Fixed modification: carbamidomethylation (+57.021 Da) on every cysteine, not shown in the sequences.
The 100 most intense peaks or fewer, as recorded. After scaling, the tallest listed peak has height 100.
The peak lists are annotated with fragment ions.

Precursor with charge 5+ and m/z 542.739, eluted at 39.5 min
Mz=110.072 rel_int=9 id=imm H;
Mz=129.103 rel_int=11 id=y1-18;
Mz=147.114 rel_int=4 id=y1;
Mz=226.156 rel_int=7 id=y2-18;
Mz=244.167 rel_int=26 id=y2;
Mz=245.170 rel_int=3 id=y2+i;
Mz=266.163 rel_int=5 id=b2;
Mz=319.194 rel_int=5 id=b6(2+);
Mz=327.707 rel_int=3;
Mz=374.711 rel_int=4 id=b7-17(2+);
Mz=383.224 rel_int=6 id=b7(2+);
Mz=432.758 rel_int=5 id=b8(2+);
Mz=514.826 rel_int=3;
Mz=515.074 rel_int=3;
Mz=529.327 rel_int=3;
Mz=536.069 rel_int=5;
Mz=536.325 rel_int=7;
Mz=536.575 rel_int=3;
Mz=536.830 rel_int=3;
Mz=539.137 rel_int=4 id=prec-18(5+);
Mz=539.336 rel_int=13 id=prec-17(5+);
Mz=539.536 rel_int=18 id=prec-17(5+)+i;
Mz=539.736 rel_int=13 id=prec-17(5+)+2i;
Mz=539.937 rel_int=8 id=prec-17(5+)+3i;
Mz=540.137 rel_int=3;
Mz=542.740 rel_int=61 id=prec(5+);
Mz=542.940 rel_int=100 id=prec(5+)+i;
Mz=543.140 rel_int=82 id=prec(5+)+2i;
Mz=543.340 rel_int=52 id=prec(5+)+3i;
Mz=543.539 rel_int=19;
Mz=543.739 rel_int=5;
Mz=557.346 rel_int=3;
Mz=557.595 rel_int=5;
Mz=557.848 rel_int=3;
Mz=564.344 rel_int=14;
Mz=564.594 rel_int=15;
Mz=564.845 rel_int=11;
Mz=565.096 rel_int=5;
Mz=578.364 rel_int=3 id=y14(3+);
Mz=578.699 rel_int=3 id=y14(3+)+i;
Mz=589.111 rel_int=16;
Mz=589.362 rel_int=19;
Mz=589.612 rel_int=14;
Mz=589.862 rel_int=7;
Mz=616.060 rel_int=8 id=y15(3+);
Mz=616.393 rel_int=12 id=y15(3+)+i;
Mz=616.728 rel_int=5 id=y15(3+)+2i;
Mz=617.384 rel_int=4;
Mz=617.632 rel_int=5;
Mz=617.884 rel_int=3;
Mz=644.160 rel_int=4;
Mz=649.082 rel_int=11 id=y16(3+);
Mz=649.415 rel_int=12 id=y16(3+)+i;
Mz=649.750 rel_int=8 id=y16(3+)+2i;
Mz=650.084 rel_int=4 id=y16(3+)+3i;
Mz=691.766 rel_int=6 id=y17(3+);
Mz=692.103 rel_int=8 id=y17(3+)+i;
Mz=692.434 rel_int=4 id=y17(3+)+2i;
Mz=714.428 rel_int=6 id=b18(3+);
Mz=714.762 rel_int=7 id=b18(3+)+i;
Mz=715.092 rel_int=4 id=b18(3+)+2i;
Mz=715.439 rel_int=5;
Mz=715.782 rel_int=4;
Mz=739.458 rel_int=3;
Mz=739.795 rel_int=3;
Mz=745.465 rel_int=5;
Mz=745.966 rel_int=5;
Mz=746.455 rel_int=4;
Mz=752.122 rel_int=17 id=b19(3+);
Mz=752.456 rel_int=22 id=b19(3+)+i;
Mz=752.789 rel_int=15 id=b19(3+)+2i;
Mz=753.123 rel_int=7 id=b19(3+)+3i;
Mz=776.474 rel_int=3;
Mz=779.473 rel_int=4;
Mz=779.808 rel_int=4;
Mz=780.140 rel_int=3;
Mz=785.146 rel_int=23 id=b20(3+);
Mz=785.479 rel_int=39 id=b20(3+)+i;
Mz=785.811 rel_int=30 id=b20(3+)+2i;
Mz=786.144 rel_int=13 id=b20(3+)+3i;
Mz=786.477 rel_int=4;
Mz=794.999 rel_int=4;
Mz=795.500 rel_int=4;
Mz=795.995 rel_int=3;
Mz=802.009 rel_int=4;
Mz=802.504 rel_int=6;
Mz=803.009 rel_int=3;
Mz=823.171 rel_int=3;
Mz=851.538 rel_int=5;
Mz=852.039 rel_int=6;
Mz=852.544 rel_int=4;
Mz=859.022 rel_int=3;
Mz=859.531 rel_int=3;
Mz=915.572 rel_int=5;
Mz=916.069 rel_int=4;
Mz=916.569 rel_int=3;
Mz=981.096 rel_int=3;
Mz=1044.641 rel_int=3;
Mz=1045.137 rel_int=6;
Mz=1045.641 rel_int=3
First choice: HKKTAAQVLIRFHIQRNVIVIPK
Conf.: firm, 99%
Mods: none
Explained intensity: 70%
Backbone bonds with an ion: 10 of 22
Protein: Aldo-keto reductase family 1 member B10 (AKR1B10, O60218)
Protein's organism: Homo sapiens
Measured neutral mass: 2708.659 Da
Stretches of unproven order: H1-K2, K3-A6, I10-V18

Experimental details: The sample was taken from Homo sapiens. Protease for the digest: trypsin. The spectra were recorded with HCD fragmentation.